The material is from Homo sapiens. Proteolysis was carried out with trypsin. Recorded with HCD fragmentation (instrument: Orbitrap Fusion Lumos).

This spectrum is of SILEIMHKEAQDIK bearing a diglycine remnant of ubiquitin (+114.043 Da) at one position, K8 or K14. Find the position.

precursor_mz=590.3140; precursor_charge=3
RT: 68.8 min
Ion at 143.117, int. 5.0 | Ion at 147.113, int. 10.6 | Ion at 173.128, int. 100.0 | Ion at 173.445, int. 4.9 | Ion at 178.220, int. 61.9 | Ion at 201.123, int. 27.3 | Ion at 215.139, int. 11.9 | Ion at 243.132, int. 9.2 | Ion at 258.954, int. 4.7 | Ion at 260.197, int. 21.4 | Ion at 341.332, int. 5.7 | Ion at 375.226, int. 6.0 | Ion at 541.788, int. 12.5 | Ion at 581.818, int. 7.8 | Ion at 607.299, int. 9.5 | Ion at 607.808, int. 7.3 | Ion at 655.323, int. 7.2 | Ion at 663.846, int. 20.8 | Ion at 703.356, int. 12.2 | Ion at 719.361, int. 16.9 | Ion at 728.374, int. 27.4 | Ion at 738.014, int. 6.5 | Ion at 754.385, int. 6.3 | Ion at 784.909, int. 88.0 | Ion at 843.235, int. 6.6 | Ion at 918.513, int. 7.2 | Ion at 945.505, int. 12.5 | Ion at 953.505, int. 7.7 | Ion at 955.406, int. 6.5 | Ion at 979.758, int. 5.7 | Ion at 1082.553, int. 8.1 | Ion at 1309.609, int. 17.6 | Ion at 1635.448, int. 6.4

Site assignment: K8 (SILEIMHK[+114.0429]EAQDIK). y1 at 147.113, y2 at 260.197 and y6 at 703.356 will fit K8 but will not fit K14.

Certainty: 99%
Peak assignments: y1 = 147.113, a2 = 173.128, b2 = 201.123, LE-CO internal = 215.139, LE internal = 243.132, y2 = 260.197, y3 = 375.226, y8 2+ = 541.788, y9 2+ = 607.299, y10-NH3 2+ = 655.323, y10 2+ = 663.846, y6 = 703.356, y11-H2O 2+ = 719.361, y11 2+ = 728.374, y12 2+ = 784.909, y7 = 945.505, y8 = 1082.553